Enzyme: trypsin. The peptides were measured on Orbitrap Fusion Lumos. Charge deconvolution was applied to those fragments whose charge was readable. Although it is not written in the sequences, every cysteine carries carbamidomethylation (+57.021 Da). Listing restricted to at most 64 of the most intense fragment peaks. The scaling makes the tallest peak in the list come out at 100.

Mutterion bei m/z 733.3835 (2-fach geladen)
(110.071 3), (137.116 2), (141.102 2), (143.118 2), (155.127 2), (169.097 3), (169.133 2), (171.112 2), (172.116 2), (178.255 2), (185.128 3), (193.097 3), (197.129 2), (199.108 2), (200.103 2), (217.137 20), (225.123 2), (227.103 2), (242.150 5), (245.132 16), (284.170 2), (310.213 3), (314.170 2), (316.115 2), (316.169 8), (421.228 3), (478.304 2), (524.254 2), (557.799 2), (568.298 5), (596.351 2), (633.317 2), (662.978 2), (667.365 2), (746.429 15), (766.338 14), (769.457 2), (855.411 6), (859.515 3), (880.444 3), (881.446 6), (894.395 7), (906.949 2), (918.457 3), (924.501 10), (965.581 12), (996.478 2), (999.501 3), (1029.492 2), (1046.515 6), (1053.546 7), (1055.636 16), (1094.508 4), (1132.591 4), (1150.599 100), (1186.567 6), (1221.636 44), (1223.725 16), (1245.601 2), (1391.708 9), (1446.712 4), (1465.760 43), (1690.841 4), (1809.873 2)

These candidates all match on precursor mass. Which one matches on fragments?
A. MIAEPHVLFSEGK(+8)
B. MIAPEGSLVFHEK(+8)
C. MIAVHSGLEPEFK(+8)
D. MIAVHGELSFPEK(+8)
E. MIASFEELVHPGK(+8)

B, MIAPEGSLVFHEK(+8). Matched b and y ion counts: 6 for A, 11 for B, 5 for C, 6 for D and 5 for E.

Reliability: very high, 99%
Peak identities: 110.07 (imm(H)) | 137.12 (y1-H2O) | 141.10 (int(AP-CO)) | 155.13 (y1) | 169.10 (int(AP)) | 185.13 (int(IA)) | 199.11 (int(PE-CO)) | 217.14 (a2) | 227.10 (int(PE)) | 245.13 (b2) | 284.17 (y2) | 316.17 (b3) | 421.23 (y3) | 524.25 (b5-H2O) | 568.30 (y4) | 667.37 (y5) | 924.50 (y8) | 1053.55 (y9) | 1132.59 (y10-H2O) | 1150.60 (y10) | 1221.64 (y11) | 1465.76 (precursor)